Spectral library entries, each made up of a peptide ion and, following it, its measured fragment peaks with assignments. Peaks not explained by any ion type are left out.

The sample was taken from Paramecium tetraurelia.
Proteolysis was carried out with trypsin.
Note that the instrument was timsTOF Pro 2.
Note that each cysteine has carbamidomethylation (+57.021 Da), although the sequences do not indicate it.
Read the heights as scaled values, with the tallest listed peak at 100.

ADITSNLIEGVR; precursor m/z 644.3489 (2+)
331.207 16 y3
573.336 20 y5
686.417 19 y6
800.457 20 y7
887.493 76 y8
988.536 100 y9
Certainty: 99%

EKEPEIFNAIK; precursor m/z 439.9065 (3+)
102.055 27 a1
120.081 100 imm. F
129.102 32 y1-18
130.086 11 y1-17
147.112 31 y1
186.085 12 NA internal
227.102 23 EP internal
260.196 12 y2
262.118 34 FN internal
331.232 9 y3
333.154 41 FNA internal
369.175 33 b3-18
445.274 27 y4
466.227 14 b4-18
592.344 94 y5
595.270 40 b5-18
613.277 15 b5
705.431 16 y6
Certainty: 99%

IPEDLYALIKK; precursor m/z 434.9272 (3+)
129.102 100 y1-18
130.086 14 y1-17
136.076 96 imm. Y
147.112 20 y1
275.207 26 y2
342.128 66 PED internal
455.212 39 b4
501.378 23 y4
572.410 29 y5
Certainty: 99%

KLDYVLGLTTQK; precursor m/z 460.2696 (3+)
129.102 27 y1-18
130.086 10 y1-17
136.076 24 imm. Y
147.113 10 y1
214.191 5 a2
257.160 7 y2-18
258.145 16 y2-17
275.171 7 y2
357.212 7 b3
376.221 21 y3
378.166 6 DYV internal
477.267 67 y4
492.282 18 a4
520.277 43 b4
590.345 27 y5
619.346 94 b5
647.371 100 y6
760.457 21 y7
789.453 20 b7
Certainty: 99%

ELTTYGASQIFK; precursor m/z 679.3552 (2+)
102.055 12 a1
120.080 30 imm. F
129.102 34 y1-18
130.086 15 y1-17
136.075 33 imm. Y
147.112 14 y1
215.138 85 a2
225.119 7 b2-18
243.133 31 b2
294.179 34 y2
329.180 12 SQI internal
750.412 100 y7
913.466 58 y8
1014.526 24 y9
1115.567 53 y10
Certainty: 99%

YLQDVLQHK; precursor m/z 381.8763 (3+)
84.045 7 imm. Q-17
84.081 10 imm. K-17
86.097 100 imm. L/I
101.071 4 imm. Q
110.071 10 imm. H
129.102 11 y1-18
130.086 3 y1-17
136.075 82 imm. Y
147.112 9 y1
242.148 4 LQ internal
244.092 4 QD internal
249.159 24 a2
266.159 3 y2-18
277.153 4 b2
284.171 12 y2
394.216 8 y3-18
395.202 4 y3-17
405.212 4 b3
412.226 3 y3
425.230 3 y7-18(2+)
520.234 3 b4
525.310 15 y4
624.373 3 y5
739.401 15 y6
850.443 15 y7-17
Certainty: 99%